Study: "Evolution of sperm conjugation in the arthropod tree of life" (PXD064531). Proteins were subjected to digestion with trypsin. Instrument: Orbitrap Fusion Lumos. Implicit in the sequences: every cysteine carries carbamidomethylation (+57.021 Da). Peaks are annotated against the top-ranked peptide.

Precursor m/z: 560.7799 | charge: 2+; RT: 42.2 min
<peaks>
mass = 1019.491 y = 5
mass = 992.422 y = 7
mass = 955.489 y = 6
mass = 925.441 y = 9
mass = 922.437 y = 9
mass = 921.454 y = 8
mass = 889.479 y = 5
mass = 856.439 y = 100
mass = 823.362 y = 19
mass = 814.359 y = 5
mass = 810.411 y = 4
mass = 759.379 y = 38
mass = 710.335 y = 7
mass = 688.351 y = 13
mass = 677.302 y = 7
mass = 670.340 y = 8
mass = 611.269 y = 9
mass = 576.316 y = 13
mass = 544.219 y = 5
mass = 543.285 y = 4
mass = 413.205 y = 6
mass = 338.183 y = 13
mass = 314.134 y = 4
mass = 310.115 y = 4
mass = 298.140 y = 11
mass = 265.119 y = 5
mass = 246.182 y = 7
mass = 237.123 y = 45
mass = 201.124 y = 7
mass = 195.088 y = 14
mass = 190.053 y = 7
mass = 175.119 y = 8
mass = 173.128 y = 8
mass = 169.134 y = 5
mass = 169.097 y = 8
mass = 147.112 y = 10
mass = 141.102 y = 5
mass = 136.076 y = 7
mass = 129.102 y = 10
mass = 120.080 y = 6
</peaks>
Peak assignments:
| m/z | ion |
|---|---|
| 129.10 | y1-H2O |
| 136.08 | immonium Y |
| 141.10 | internal PA-CO |
| 147.11 | y1 |
| 169.10 | internal PA |
| 237.12 | a2 |
| 246.18 | y2 |
| 265.12 | b2 |
| 298.14 | internal PAE |
| 314.13 | internal EPS |
| 413.21 | internal PSEV |
| 611.27 | internal PAEPSE |
| 670.34 | y6-H2O |
| 688.35 | y6 |
| 759.38 | y7 |
| 856.44 | y8 |
| 1019.49 | y9 |
Likeliest peptide: TYPAEPSEVK (prob. 99%)
Calculated mass: 1119.5448 Da
Mass error: +0.4 ppm
Share of listed intensity explained: 62%
Backbone bonds with an ion: 6 of 9
Source protein: Tctex1 domain-containing protein 2 (g.16970, A0A1B6FCS0)
Position in protein: 60-69
Neutral mass: 1119.545 Da